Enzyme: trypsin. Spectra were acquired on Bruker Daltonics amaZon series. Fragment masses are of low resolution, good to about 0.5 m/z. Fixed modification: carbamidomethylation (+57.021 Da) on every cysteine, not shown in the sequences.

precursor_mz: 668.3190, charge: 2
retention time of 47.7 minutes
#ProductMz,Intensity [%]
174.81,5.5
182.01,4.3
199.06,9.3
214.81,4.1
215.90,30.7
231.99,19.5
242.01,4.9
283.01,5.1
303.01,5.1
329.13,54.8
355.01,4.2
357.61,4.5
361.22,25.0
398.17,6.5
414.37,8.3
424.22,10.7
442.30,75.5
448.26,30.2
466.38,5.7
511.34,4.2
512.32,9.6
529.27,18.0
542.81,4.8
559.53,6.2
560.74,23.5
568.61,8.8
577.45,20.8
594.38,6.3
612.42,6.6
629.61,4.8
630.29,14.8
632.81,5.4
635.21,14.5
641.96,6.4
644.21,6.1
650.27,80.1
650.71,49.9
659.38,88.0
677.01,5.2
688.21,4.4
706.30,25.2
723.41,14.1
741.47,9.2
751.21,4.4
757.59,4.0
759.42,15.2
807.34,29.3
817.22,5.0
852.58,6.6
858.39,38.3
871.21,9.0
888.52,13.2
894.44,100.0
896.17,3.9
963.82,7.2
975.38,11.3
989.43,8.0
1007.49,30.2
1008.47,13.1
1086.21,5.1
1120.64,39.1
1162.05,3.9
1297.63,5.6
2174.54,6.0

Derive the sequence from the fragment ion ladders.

Precursor: m/z 668.3190; charge: 2+; neutral mass: 1334.623 Da.

y series | from C-terminus | start H2O + H+ (19.018):
y2 231.99: +212.97 = a gap that fits G + R, or N + V (order open)
y3 361.22: +129.23 = E
y4 448.26: +87.04 = S
y5 577.45: +129.19 = E
y6 706.30: +128.85 = E
y7 807.34: +101.04 = T
y8 894.44: +87.10 = S
y9 1007.49: +113.05 = L/I
y10 1120.64: +113.15 = L/I
From the end of the y ladder to the whole peptide (MH+): 214.99 = a gap that fits K/Q + S, or N + T (order open)

b ions, from the N-terminus, starting at a proton (1.007):
b2 215.90: +214.89 = a gap that fits K/Q + S, or N + T (order open)
b3 329.13: +113.23 = L/I
b4 442.30: +113.17 = L/I
b5 529.27: +86.97 = S
b6 630.29: +101.02 = T
b7 759.42: +129.13 = E
b8 888.52: +129.10 = E
b9 975.38: +86.86 = S
From the final b ion to the whole peptide (MH+ minus water): 342.24 = a gap that fits R + W (order open)

From these steps alone: <gap 214.89>LLSTEESE<gap 212.97>. Mass does not tell L from I, so L stands for either.

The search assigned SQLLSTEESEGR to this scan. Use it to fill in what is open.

214.89 = SQ (calculated 215.091)
212.97 = GR (calculated 213.123)
The whole peptide comes to 1334.631 Da, against 1334.623 measured.

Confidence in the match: 99%
Peak annotations:
- y2, 231.99
- y3, 361.22
- y4, 448.26
- y5, 577.45
- y6, 706.30
- y7, 807.34
- y8, 894.44
- y9, 1007.49
- y10, 1120.64
- y10^2+, 560.74
- b2, 215.90
- b3, 329.13
- b4, 442.30
- b5, 529.27
- b6, 630.29
- b7, 759.42
- b8, 888.52
- b9, 975.38
- y6-H2O, 688.21
- y9-H2O, 989.43
- b2-NH3, 199.06
- b4-H2O, 424.22
- b5-H2O, 511.34
- b5-NH3, 512.32
- b6-H2O, 612.42
- b7-H2O, 741.47
- a4, 414.37
- prec-H2O^2+, 659.38
- y9 isotope, 1008.47